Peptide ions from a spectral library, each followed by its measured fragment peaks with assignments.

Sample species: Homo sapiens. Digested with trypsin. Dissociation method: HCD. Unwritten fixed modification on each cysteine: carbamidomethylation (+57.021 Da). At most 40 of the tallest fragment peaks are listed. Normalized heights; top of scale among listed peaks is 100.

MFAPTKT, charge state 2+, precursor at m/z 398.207
102.056 9 y1-H2O
104.054 49 immonium M
110.072 9
115.022 8
120.081 43 immonium F
127.087 13
129.103 62
130.087 10
136.076 18
147.113 9
160.043 16
173.129 47
175.119 12
178.054 25
187.043 11
199.108 9 internal-PT
201.124 10
204.555 18
206.100 28
210.025 9
212.140 10
230.150 19 y2-H2O
248.161 19 y2
251.122 100 a2
270.145 8 internal-APT
279.116 26 b2
302.213 12
327.203 30 internal-PTK
349.672 8
350.153 10 b3
380.192 52
382.956 10
430.241 11
446.262 55 y4
450.219 11
510.303 9
517.299 43 y5
597.289 32
640.381 28
664.368 16 y6
Confidence in the match: 95%

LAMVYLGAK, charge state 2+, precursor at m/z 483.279
104.054 31 immonium M
105.232 10
120.081 26
129.103 9 y1-H2O
136.076 11 immonium Y
147.114 11 y1
157.134 74 a2
178.054 26
180.779 9
185.129 52 b2
203.122 22
203.750 61
210.026 21
215.139 15
226.118 13
275.172 39 y3
275.569 10
279.086 10
302.215 29
316.172 10 b3
317.992 38
319.634 9
349.964 11
388.255 21 y4
394.180 12 internal-MVY
423.117 14
423.148 13
461.697 9
476.264 12
551.319 61 y5
607.303 25
608.312 26
645.696 10
650.390 47 y6
721.394 14
781.427 100 y7
822.440 15
839.103 9
852.466 76 y8
971.800 10
Confidence in the match: 99%

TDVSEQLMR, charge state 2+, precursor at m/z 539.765
101.072 5 immonium Q
115.022 7
123.989 7
130.050 16
136.076 7
147.077 34
160.043 35
171.076 9
173.129 11
175.119 10 y1
178.053 73
180.049 6
187.108 5
189.087 12 a2
210.025 18
217.082 31 b2
218.114 11
262.057 7
301.058 7
318.909 100
336.039 6
353.066 15
360.919 8
361.928 36
363.943 5
404.945 9
405.953 13
419.243 5 y3
547.302 10 y4
597.372 16
676.346 12 y5
760.435 9
763.377 53 y6
843.474 10
861.485 8
862.444 28 y7
877.465 5
904.527 12
932.522 12
977.473 6 y8
Confidence in the match: 99%